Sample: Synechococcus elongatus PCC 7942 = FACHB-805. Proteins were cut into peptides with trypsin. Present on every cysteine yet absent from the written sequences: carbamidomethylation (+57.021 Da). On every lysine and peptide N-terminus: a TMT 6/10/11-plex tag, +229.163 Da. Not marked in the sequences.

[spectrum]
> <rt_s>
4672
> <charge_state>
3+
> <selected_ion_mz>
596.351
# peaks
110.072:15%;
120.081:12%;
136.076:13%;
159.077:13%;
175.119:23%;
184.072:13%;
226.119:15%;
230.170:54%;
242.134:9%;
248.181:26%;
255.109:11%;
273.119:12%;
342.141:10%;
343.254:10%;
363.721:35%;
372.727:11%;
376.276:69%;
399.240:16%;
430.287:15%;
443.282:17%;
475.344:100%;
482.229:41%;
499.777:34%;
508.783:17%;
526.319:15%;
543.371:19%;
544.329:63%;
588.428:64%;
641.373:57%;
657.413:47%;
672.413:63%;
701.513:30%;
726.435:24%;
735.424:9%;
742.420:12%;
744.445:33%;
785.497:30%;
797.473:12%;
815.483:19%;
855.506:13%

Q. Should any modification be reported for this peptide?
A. Yes, modified as follows: oxidation on M6.

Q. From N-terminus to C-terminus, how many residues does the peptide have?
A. Peptide length = 13 residues.

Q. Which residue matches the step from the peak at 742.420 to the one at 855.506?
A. Spacing 113.086 -> leucine or isoleucine (L/I), residue mass 113.084.

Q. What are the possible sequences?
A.
1. ISLELM[Oxidation]LTPQLQR (prob. 0.99)

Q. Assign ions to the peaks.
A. 175.119 [y1], 641.373 [y5], 742.420 [y6], 855.506 [y7], 343.254 [b1], 430.287 [b2], 543.371 [b3], 672.413 [b4], 785.497 [b5], 399.240 [y3-NH3], 230.170 [cleaved tag]
Likely co-fragmented peptide: AAATISANSALIVK/3 at m/z 596.71, with 376.276 [y1], 443.282 [b3], 475.344 [y2], 544.329 [b4], 588.428 [y3], 657.413 [b5], 701.513 [y4], 744.445 [b6], 815.483 [b7]